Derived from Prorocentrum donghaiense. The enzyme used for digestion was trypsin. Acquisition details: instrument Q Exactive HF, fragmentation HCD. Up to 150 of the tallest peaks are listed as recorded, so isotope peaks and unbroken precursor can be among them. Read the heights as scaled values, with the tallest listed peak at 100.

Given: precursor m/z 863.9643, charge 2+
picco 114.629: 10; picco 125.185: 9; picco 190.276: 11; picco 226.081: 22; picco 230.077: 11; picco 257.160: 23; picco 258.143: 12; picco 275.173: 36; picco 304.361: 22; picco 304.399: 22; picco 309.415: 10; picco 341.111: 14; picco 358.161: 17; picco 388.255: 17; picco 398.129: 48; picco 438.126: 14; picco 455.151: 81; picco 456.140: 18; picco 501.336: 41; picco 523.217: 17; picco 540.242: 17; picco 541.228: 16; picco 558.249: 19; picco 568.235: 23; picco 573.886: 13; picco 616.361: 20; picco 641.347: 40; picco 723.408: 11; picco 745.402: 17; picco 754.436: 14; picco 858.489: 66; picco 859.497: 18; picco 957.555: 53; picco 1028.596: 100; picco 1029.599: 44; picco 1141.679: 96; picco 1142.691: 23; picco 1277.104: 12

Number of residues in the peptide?
The peptide has 16 residues.

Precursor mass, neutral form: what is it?
The expression (m/z − 1.00728) × 2 evaluates to 1725.914 Da.

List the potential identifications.
ENDGGIIAVLEDLLQK, probability 99%

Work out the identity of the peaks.
275.173: y2
388.255: y3
501.336: y4
616.361: y5
745.402: y6
858.489: y7
957.555: y8
1028.596: y9
1141.679: y10
257.160: y2-18
258.143: y2-17
226.081: b2-18
341.111: b3-18
398.129: b4-18
455.151: b5-18
456.140: b5-17
568.235: b6-18
230.077: internal ND
358.161: internal LED
859.497: y7 M+1
1029.599: y9 M+1
1142.691: y10 M+1

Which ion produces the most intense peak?
Assignment for m/z 1028.596: y9, i.e. the last 9 residues (AVLEDLLQK), charge 1+.

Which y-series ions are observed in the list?
y2, y3, y4, y5, y6, y7, y8, y9 and y10.